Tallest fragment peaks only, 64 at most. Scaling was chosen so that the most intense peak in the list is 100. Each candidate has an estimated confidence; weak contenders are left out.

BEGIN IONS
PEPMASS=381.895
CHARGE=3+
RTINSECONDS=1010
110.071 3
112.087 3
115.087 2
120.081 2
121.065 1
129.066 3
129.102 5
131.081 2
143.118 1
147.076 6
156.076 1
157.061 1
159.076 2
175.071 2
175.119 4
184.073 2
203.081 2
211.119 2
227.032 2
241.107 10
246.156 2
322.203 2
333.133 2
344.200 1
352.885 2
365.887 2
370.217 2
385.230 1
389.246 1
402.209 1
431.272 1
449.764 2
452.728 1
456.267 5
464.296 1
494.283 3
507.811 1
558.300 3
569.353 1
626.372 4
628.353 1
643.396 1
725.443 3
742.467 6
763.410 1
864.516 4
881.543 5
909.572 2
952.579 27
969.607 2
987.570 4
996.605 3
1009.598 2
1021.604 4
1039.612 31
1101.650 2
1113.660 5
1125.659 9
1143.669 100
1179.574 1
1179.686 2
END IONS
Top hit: SSARVGLARAR (very strong)
Elemental formula: C46H86N20O14
Bond coverage: 7 of 10
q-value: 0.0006
From protein: Napsin-A (NAPSA, O96009)
Position in protein: 392-402
Taxon: Homo sapiens
Neutral mass: 1142.663 Da
Ions assigned:
1143.67  precursor
1039.61  y_10-NH3
952.58  y_9-NH3
742.47  y_7
147.08  a_2
881.54  y_8-NH3
456.27  y_4-NH3
175.12  y_1
626.37  y_6-NH3
725.44  y_7-NH3
558.30  b_6
112.09  imm. R-NH3
175.07  b_2
969.61  y_9
322.20  y_6++
246.16  y_2
352.89  y_10+++
449.76  b_9++
385.23  y_3-NH3
402.21  b_4
643.40  y_6
157.06  b_2-H2O
569.35  y_5-NH3

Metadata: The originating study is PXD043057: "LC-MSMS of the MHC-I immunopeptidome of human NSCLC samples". The specimen is from Homo sapiens. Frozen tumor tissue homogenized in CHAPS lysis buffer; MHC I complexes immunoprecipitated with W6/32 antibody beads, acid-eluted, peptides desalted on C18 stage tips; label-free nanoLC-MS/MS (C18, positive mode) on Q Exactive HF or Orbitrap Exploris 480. Recorded for this sample: material: lung tumor tissue; clinical group: non-small cell lung carcinoma; extract: MHC class I immunoprecipitation (W6/32), eluted peptides. The peptides under study were measured in the absence of a protease digestion step.